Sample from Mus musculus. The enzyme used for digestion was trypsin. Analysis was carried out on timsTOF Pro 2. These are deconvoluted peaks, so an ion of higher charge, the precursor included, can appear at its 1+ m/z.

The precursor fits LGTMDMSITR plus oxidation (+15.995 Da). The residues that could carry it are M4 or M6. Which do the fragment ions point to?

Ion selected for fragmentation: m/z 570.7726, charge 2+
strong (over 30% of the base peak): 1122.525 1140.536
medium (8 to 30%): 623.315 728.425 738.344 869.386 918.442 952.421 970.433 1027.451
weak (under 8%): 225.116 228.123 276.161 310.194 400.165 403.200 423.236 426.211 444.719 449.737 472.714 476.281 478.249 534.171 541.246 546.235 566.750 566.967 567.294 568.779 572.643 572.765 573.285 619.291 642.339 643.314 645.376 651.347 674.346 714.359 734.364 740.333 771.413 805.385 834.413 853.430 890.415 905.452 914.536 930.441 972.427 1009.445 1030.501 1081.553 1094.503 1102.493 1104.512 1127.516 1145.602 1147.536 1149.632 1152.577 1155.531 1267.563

The site that agrees with b4 at 403.200, y5 at 623.315 and y6 at 738.344 is M6 and not M4. Modified at M6: LGTMDM(ox)SITR.

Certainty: confident, 99%
Marked peaks:
- b4, 403.20
- y4, 476.28
- y5, 623.32
- y6-CH4SO, 674.35
- y6, 738.34
- y7-CH4SO, 805.39
- y7, 869.39
- y8-H2O, 952.42
- y8, 970.43
- y9-H2O, 1009.45
- y9, 1027.45
- prec, 1140.54